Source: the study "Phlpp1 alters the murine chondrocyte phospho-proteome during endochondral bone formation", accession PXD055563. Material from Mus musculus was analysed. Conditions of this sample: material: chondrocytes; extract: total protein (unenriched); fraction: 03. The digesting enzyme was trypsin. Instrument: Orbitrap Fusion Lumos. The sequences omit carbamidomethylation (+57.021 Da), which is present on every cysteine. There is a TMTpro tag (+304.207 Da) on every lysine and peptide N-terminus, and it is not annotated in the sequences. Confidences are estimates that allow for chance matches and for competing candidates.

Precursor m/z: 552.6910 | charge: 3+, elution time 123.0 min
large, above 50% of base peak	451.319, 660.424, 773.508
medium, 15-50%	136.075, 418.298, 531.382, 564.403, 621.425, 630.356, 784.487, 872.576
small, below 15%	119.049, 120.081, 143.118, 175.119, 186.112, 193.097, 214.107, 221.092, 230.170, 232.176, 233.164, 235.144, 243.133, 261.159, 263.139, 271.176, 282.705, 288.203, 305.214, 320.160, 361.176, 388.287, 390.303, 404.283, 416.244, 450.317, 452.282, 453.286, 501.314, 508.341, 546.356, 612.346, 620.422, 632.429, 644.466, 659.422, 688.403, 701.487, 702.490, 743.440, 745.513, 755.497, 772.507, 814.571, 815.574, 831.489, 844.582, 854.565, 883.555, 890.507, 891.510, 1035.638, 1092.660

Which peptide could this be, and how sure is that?
LLELVYGIK, probability 0.99

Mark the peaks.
{"451.32": "y1", "564.40": "y2", "282.71": "y2++", "621.43": "y3", "784.49": "y4", "883.56": "y5", "418.30": "b1", "531.38": "b2", "660.42": "b3", "773.51": "b4", "872.58": "b5", "1035.64": "b6", "1092.66": "b7", "755.50": "b4-H2O", "854.57": "b5-H2O", "390.30": "a1", "632.43": "a3", "745.51": "a4", "844.58": "a5", "193.10": "YG-CO internal", "221.09": "YG internal", "235.14": "VY-CO internal", "243.13": "LE internal", "263.14": "VY internal", "320.16": "VYG internal", "136.08": "Imm-Y", "305.21": "intact tag"}

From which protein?
Immunity-related GTPase family M protein 1 (Irgm1, Q60766), residues 58 to 66 (not unique: other genes encoding it, 1).

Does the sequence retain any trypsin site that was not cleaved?
None.

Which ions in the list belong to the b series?
b1, b2, b3, b4, b5, b6 and b7.

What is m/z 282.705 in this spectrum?
Identity of m/z 282.705: y2++ - the last 2 residues (IK), charge 2+.